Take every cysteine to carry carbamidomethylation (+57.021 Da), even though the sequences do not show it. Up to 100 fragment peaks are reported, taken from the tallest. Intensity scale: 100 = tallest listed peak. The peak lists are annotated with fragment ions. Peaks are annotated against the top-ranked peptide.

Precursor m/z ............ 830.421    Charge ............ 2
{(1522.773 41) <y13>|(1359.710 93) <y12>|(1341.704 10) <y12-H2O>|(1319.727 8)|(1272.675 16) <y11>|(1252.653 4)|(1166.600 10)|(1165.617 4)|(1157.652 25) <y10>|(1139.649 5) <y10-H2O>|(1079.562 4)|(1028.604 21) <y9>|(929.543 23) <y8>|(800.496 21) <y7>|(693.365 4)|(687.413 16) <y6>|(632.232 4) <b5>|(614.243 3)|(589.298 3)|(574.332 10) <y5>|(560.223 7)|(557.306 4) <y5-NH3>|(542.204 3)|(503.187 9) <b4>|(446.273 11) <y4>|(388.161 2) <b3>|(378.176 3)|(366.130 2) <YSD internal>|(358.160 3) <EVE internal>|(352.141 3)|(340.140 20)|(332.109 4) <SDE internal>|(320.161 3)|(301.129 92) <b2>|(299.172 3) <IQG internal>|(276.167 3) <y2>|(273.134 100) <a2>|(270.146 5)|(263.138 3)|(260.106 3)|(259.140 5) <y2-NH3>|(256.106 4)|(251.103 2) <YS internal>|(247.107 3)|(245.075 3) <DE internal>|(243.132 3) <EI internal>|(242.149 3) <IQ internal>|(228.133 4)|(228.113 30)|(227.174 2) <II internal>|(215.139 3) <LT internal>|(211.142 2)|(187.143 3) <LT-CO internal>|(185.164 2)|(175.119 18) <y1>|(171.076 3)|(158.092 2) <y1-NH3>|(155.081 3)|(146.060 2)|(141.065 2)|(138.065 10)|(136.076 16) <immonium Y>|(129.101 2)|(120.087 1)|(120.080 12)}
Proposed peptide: HYSDEVEIIQGLTR (firm)
Modifications: none
Monoisotopic mass: 1658.8264 Da
Share of listed intensity explained: 77%
Cleavages seen: 12 of 13
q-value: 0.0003
Species: Homo sapiens
Cleavage: one end was not made by the enzyme
Stretches of unproven order: G11-L12

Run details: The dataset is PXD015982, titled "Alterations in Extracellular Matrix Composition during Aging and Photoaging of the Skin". Derived from Homo sapiens. Recorded for this sample: material: skin, hip. Peptides were produced with trypsin as the protease. The mass spectrometer used for acquisition was LTQ Orbitrap Velos.